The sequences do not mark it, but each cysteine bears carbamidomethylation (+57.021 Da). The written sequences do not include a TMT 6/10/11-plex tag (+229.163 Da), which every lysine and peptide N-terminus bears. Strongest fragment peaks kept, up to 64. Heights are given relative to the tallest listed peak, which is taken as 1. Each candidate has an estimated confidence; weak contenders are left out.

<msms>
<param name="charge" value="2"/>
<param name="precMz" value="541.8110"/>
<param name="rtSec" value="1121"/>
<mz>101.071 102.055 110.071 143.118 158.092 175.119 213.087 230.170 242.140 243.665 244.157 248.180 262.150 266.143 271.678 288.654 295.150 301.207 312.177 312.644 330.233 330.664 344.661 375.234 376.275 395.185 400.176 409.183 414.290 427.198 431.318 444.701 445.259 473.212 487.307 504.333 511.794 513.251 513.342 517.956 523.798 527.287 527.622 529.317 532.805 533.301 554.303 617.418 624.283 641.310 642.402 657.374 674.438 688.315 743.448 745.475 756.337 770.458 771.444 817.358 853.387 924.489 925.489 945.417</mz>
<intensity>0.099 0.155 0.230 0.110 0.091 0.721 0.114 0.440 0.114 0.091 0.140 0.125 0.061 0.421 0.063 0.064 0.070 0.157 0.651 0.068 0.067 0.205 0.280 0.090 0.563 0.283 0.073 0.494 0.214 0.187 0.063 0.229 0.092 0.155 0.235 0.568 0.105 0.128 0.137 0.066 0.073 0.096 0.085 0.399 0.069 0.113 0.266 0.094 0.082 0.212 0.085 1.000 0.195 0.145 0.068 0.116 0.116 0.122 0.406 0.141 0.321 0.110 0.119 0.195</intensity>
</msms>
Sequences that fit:
- ALDLEHR: secure
Formula: C44[13C]4H80N13[15N]O14; Error: -0.8 ppm; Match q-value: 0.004; Organism: Oceanidesulfovibrio marinus; Specificity: one end was not made by the enzyme; Order taken from the database: none
Peak assignments:
mz,ion
175.119,y1
312.177,y2
230.170,whole tag
771.444,b5
529.317,b3
554.303,y4
110.071,imm H
414.290,b2
301.207,b1
102.055,imm E
533.301,prec-NH3++
158.092,y1-NH3
642.402,b4
295.150,y2-NH3
532.805,prec-H2O++
743.448,a5

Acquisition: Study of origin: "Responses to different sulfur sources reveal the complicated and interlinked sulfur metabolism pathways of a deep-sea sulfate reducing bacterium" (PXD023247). Origin (species): Oceanidesulfovibrio marinus. Recorded for this sample: run type: fraction series; strain: CS1; material: cells. The peptides come from proteins digested with trypsin. Instrument: Q Exactive Plus, HCD.